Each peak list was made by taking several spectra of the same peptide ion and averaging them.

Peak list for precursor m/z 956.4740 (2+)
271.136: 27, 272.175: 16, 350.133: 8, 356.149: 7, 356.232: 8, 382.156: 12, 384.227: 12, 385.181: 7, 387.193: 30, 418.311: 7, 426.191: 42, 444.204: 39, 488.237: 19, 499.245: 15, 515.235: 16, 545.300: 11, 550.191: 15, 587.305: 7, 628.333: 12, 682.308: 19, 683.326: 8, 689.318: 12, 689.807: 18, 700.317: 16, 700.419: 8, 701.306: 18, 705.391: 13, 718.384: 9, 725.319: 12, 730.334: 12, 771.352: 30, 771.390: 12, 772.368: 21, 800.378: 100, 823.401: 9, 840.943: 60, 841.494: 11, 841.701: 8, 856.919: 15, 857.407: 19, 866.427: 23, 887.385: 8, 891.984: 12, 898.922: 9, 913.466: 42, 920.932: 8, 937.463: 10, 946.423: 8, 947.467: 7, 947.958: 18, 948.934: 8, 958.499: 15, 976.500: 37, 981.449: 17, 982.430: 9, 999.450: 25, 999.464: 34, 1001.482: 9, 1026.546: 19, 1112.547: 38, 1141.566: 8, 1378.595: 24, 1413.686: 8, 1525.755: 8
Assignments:
387.193,y3
628.333,y5
800.378,y7
913.466,y8
1026.546,y9
1141.566,y10
1413.686,y13
856.919,y16++
920.932,y17++
271.136,b3
384.227,b4
499.245,b5
700.317,b7
771.352,b8
999.464,b10
1112.547,b11
1525.755,b15
682.308,b7-H2O
981.449,b10-H2O
982.430,b10-NH3
947.467,parent-H2O++
947.958,parent-NH3++
772.368,b8 M+1
857.407,y16++ M+1
Plausible peptides:
* AQALDSNADIIN(deam)GQIDPR (prob. 98%)
Molecular formula: C79H130N24O31 | Intensity explained: 46%

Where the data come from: The material is from Zea mays. Ion dissociation was performed by CID.